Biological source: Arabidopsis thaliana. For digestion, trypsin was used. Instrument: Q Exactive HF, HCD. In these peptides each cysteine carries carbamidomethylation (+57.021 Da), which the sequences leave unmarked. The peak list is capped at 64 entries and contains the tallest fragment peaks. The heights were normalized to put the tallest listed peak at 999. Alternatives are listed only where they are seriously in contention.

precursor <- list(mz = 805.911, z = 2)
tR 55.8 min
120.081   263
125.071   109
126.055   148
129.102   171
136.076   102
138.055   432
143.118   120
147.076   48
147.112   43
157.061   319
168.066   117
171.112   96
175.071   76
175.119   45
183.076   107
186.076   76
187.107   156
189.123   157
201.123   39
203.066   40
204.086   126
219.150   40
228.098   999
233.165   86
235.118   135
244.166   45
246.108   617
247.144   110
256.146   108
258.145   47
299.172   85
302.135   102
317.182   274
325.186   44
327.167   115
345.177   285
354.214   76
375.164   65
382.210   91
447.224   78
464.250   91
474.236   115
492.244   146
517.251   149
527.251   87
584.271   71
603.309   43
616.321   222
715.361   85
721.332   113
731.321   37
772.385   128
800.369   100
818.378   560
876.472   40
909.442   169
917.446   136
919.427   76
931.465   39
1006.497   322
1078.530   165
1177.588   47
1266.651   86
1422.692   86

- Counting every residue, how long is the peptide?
  Number of residues: 17.

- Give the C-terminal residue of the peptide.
  The residue is alanine (A).

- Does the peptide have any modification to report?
  No, there is none to report.

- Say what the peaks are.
  189.12  y2 +VA
715.36  y8
772.39  y9 +G
909.44  y10 +H
1006.50  y11 +P
1266.65  y13 +FI
175.07  b2 +SS
246.11  b3 +A
345.18  b4 +V
492.24  b5 +F
1422.69  b15
171.11  y2-H2O
157.06  b2-H2O
228.10  b3-H2O
327.17  b4-H2O
474.24  b5-H2O
147.08  a2
317.18  a4
464.25  a5
187.11  internal-VS
203.07  internal-SD
219.15  internal-VF-CO
235.12  internal-PH
247.14  internal-VF
258.15  internal-SAV
302.14  internal-VSD
325.19  internal-PGAV
517.25  internal-PHGPGA
120.08  immonium F

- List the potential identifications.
    SSAVFIPHGPGAVSDVA: 99%

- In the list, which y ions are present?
  y2, y8, y9, y10, y11 and y13.

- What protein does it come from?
  Hypersensitive-induced response protein 3 (HIR3, Q9SRH6), residues 255 to 271.

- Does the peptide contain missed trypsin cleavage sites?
  Missed cleavages: none.